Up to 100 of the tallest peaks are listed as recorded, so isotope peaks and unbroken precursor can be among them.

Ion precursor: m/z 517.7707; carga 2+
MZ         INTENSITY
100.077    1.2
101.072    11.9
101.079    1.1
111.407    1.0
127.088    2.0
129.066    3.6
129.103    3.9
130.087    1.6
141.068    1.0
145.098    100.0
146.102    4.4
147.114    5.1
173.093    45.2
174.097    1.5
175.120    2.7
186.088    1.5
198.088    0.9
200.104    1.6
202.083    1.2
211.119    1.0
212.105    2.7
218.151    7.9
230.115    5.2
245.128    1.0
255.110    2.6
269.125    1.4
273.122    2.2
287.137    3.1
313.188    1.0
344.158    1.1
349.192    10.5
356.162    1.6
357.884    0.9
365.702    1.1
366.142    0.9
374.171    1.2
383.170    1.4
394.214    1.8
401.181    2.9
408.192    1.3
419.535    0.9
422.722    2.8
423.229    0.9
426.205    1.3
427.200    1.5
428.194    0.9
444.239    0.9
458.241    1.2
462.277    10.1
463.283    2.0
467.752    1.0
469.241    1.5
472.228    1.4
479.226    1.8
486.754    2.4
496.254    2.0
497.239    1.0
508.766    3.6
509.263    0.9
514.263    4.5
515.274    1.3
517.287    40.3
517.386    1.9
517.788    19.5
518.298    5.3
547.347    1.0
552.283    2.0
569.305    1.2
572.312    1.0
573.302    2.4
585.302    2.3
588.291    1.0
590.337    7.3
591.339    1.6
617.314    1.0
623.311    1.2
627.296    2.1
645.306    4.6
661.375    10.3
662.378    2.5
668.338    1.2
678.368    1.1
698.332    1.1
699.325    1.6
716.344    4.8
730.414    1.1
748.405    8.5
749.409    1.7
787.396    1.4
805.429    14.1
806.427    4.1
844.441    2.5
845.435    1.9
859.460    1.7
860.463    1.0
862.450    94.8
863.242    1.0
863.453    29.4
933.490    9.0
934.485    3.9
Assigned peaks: 147.114 -> y1, 218.151 -> y2, 349.192 -> y3, 462.277 -> y4, 590.337 -> y5, 661.375 -> y6, 748.405 -> y7, 805.429 -> y8, 862.450 -> y9, 933.490 -> y10, 173.093 -> b2, 230.115 -> b3, 287.137 -> b4, 374.171 -> b5, 129.103 -> y1-H2O, 130.087 -> y1-NH3, 365.702 -> y7-H2O++, 394.214 -> y8-H2O++, 844.441 -> y9-H2O, 422.722 -> y9-H2O++, 458.241 -> y10-H2O++, 212.105 -> b3-H2O, 269.125 -> b4-H2O, 356.162 -> b5-H2O, 427.200 -> b6-H2O, 668.338 -> b8-H2O, 145.098 -> a2, 508.766 -> parent-H2O++, 129.066 -> AG internal, 186.088 -> AGG internal, 200.104 -> AQ internal, 202.083 -> GGS internal, 273.122 -> AGGS internal, 313.188 -> AQL internal, 344.158 -> GSAQ internal, 101.072 -> Imm-Q, 146.102 -> a2 13C, 174.097 -> b2 13C, 463.283 -> y4 13C, 509.263 -> parent-H2O++ 13C, 591.339 -> y5 13C, 662.378 -> y6 13C, 749.409 -> y7 13C, 806.427 -> y8 13C, 863.453 -> y9 13C, 934.485 -> y10 13C
Candidate peptides:
#1 TAGGSAQLMAK | 99%
Molecular formula: C42H75N13O15S; Share of listed intensity explained: 75%; Cleavages seen: 10 of 10; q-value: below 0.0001; Protein: Large ribosomal subunit protein uL2 (rplB, A0A8S0WLR4)

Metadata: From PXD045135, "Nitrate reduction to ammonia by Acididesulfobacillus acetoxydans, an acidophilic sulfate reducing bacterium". Organism(s): Acididesulfobacillus acetoxydans. Proteins were digested with trypsin. Spectra were acquired by HCD fragmentation; the instrument was Orbitrap Exploris 480.